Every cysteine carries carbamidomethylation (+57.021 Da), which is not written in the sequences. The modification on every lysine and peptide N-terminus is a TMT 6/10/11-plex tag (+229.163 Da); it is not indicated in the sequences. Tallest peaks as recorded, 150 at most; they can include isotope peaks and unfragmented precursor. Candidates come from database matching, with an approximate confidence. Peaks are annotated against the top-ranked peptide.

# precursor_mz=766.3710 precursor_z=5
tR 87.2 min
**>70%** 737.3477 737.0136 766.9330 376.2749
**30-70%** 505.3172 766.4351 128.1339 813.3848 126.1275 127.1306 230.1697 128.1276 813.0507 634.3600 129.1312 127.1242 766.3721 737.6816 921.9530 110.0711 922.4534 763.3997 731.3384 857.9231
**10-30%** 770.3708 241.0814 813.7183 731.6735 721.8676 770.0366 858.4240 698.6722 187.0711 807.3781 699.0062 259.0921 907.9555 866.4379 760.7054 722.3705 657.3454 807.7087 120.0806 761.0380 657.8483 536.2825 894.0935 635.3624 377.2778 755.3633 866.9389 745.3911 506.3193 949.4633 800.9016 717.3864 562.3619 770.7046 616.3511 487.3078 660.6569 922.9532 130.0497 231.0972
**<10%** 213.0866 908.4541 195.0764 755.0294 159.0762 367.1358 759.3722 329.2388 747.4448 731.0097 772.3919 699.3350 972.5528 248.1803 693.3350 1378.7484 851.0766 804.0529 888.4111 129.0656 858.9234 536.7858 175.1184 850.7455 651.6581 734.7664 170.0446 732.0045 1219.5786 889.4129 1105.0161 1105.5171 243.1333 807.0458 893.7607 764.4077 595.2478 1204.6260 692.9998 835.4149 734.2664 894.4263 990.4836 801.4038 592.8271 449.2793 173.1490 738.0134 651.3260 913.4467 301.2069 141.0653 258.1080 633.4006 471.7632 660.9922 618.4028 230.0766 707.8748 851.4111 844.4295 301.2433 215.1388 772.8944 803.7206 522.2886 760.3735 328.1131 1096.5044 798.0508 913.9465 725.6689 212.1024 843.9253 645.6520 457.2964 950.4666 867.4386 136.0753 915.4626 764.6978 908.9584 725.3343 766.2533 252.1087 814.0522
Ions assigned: 376.2749 -> y(1), 505.3172 -> y(2), 634.3600 -> y(3), 763.3997 -> y(4), 949.4633 -> y(6), 329.2388 -> b(1), 471.7632 -> b(6)++, 536.2825 -> b(7)++, 592.8271 -> b(8)++, 657.3454 -> b(9)++, 721.8676 -> b(10)++, 772.3919 -> b(11)++, 800.9016 -> b(12)++, 857.9231 -> b(13)++, 921.9530 -> b(14)++, 990.4836 -> b(15)++, 660.6569 -> b(15)+++, 698.6722 -> b(16)+++, 1105.0161 -> b(17)++, 737.0136 -> b(17)+++, 770.0366 -> b(18)+++, 813.0507 -> b(19)+++, 850.7455 -> b(20)+++, 893.7607 -> b(21)+++, 487.3078 -> y(2)-H2O, 616.3511 -> y(3)-H2O, 745.3911 -> y(4)-H2O, 913.4467 -> b(14)-NH3++, 1096.5044 -> b(17)-NH3++, 301.2433 -> a(1), 129.0656 -> internal AG, 141.0653 -> internal TG-H2O, 159.0762 -> internal TG, 187.0711 -> internal GE, 213.0866 -> internal ET-H2O, 215.1388 -> internal EL-CO, 230.0766 -> internal ND, 231.0972 -> internal ET, 241.0814 -> internal EE-H2O, 243.1333 -> internal EL, 252.1087 -> internal HN, 258.1080 -> internal EAG, 259.0921 -> internal EE, 367.1358 -> internal HND, 110.0711 -> H immonium, 230.1697 -> tag ion, 126.1275 -> reporter, 127.1242 -> reporter, 127.1306 -> reporter, 128.1276 -> reporter, 128.1339 -> reporter, 129.1312 -> reporter, 377.2778 -> y(1) isotope, 506.3193 -> y(2) isotope, 536.7858 -> b(7)++ isotope, 635.3624 -> y(3) isotope, 657.8483 -> b(9)++ isotope, 660.9922 -> b(15)+++ isotope, 699.0062 -> b(16)+++ isotope, 699.3350 -> b(16)+++ 2nd isotope, 722.3705 -> b(10)++ isotope, 737.3477 -> b(17)+++ isotope, 737.6816 -> b(17)+++ 2nd isotope, 738.0134 -> b(17)+++ 3rd isotope, 764.4077 -> y(4) isotope, 770.3708 -> b(18)+++ isotope, 770.7046 -> b(18)+++ 2nd isotope, 772.8944 -> b(11)++ isotope, 801.4038 -> b(12)++ isotope, 813.3848 -> b(19)+++ isotope, 813.7183 -> b(19)+++ 2nd isotope, 814.0522 -> b(19)+++ 3rd isotope, 851.0766 -> b(20)+++ isotope, 851.4111 -> b(20)+++ 2nd isotope, 858.4240 -> b(13)++ isotope, 858.9234 -> b(13)++ 2nd isotope, 894.0935 -> b(21)+++ isotope, 894.4263 -> b(21)+++ 2nd isotope, 913.9465 -> b(14)-NH3++ isotope, 922.4534 -> b(14)++ isotope, 922.9532 -> b(14)++ 2nd isotope, 950.4666 -> y(6) isotope, 1105.5171 -> b(17)++ isotope
Plausible peptides: {"VAQREEELEETGNQHNDVEIEEAGEEEEK": "99%"}
Formula: C152[13C]8H253N41[15N]2O65
Mass error: +4.3 ppm
Intensity explained: 71%
Cleavages seen: 22 of 28
Protein: Pinin (PNN, Q9H307)
Protein positions: 312-340

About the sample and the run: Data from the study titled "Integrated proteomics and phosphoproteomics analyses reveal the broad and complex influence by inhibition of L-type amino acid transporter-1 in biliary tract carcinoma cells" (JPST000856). The sample was taken from Homo sapiens. Sample details: strain: HuCCT1; material: biliary tract cancer cells; extract: whole proteome. Digestion: trypsin. Which instrument? Q Exactive.